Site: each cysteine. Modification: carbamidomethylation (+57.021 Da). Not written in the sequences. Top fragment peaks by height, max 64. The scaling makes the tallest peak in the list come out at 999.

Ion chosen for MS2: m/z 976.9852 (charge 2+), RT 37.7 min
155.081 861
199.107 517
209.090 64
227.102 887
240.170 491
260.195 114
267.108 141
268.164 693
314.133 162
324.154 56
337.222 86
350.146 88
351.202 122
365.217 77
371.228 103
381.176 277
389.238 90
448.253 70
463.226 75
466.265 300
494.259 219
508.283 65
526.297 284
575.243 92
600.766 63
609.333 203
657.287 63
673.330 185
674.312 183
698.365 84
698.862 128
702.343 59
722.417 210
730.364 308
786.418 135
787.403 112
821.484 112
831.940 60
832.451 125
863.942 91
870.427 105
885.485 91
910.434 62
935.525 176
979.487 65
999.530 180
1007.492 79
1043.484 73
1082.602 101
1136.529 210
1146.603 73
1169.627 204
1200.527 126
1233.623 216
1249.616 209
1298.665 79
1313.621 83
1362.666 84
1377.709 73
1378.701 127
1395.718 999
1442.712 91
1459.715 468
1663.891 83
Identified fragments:
260.195 y2
389.238 y3
526.297 y4
673.330 y5
786.418 y6
885.485 y7
999.530 y8
1146.603 y9
1233.623 y10
1362.666 y11
1459.715 y12
730.364 y12^2
863.942 y15^2
227.102 b2
324.154 b3
381.176 b4
494.259 b5
371.228 y3-H2O
508.283 y4-H2O
609.333 y5-CH4SO
722.417 y6-CH4SO
821.484 y7-CH4SO
935.525 y8-CH4SO
1082.602 y9-CH4SO
1169.627 y10-CH4SO
1298.665 y11-CH4SO
1395.718 y12-CH4SO
698.365 y12-CH4SO^2
831.940 y15-CH4SO^2
209.090 b2-H2O
702.343 b7-H2O
199.107 a2
466.265 a5
268.164 int PGL
314.133 int PES
365.217 int PGLP
575.243 int PESFN
674.312 int PESFNV
698.862 y12-CH4SO^2 M+1
What it could be:
  PEPGLPESFNVLM[+15.9949]HELK (confident)
Mods: oxidation on M13 | Elemental formula: C88H137N21O27S | Precursor mass error: -7.9 ppm | Matched intensity: 70% | Bond coverage: 14 of 16 | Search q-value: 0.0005 | Species: Flavobacterium johnsoniae | Observed mass: 1951.956 Da | Peptide ends: one end was not made by the enzyme

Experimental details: The analysed material came from Flavobacterium johnsoniae UW101. The sample: strain: UW101; material: soluble fraction; extract: SDS-PAGE gel bands, trypsin digest. Digest: trypsin. The mass spectrometer used for acquisition was Orbitrap Fusion Lumos.